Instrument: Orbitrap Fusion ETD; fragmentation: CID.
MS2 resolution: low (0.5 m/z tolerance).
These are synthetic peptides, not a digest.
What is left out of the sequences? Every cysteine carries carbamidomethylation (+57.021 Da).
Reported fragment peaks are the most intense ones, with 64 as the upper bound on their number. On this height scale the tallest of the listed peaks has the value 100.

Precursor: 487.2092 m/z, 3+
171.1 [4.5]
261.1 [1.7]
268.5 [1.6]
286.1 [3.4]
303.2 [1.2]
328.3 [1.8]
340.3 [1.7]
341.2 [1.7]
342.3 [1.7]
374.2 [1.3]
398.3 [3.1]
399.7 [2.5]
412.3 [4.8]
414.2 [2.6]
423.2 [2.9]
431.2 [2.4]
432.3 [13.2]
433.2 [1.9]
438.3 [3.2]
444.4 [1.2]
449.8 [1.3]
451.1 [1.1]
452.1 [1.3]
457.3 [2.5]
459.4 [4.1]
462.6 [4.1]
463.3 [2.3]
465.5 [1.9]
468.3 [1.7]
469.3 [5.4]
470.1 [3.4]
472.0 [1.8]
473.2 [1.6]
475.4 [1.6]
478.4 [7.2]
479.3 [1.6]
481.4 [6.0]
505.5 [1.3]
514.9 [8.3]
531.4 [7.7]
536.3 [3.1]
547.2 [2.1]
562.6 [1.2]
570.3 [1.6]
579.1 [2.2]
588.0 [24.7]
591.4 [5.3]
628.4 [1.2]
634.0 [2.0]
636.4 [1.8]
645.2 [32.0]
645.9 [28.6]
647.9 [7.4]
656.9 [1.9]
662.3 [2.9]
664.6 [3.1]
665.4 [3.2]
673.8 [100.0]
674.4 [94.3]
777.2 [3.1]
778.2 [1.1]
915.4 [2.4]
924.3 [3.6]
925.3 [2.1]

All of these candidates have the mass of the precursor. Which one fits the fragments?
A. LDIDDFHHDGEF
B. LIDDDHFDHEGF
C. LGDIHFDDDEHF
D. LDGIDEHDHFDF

C
The b and y ions that match come to 5 for A, 5 for B, 21 for C and 8 for D.

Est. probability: 99%
Fragment annotation: {"b2": 171.1, "b3": 286.1, "b7^2": 399.7, "y3-H2O": 414.2, "y3": 432.3, "y3 M+1": 433.2, "b8^2": 457.3, "y7^2": 462.6, "b9^2": 514.9, "b5": 536.3, "y4": 547.2, "y9^2": 588.0, "y10^2": 645.2, "b11^2": 647.9, "y5": 662.3, "b6-H2O": 665.4, "y11^2": 673.8, "y6": 777.2, "y6 M+1": 778.2, "y7": 924.3, "y7 M+1": 925.3}